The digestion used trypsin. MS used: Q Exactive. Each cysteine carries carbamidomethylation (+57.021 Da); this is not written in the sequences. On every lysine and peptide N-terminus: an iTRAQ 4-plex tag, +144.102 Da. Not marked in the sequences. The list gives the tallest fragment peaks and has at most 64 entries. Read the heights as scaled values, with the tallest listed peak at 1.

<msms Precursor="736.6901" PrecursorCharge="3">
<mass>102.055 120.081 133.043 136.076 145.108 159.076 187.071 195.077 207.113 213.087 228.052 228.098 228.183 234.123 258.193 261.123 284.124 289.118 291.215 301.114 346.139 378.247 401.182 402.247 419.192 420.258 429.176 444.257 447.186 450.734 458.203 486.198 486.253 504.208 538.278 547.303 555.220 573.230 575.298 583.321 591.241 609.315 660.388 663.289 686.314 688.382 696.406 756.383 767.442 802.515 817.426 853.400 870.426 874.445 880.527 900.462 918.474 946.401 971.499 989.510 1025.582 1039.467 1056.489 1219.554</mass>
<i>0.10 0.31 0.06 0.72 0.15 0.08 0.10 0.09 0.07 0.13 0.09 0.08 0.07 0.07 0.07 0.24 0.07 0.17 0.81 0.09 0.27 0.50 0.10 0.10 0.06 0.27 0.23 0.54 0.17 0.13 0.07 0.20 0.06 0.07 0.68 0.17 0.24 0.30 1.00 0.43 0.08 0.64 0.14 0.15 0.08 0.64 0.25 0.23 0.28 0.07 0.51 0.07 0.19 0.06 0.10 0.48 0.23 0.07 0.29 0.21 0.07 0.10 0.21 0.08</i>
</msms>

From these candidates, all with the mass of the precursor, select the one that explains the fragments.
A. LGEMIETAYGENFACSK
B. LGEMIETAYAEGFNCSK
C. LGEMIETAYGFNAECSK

Answer: A, LGEMIETAYGENFACSK. Count of matched b and y ions: 15 for A, 12 for B and 12 for C.

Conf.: 0.99
Annotation:
| m/z | ion |
|---|---|
| 291.215 | y1 |
| 378.247 | y2 |
| 538.278 | y3 |
| 609.315 | y4 |
| 756.383 | y5 |
| 870.426 | y6 |
| 1056.489 | y8 |
| 1219.554 | y9 |
| 258.193 | b1 |
| 444.257 | b3 |
| 575.298 | b4 |
| 688.382 | b5 |
| 817.426 | b6 |
| 918.474 | b7 |
| 989.510 | b8 |
| 853.400 | y6-NH3 |
| 1039.467 | y8-NH3 |
| 900.462 | b7-H2O |
| 971.499 | b8-H2O |
| 547.303 | a4 |
| 660.388 | a5 |
| 159.076 | GE-CO internal |
| 187.071 | GE internal |
| 301.114 | GEN internal |
| 102.055 | imm(E) |
| 120.081 | imm(F) |
| 133.043 | imm(C(cam)) |
| 136.076 | imm(Y) |
| 145.108 | whole tag |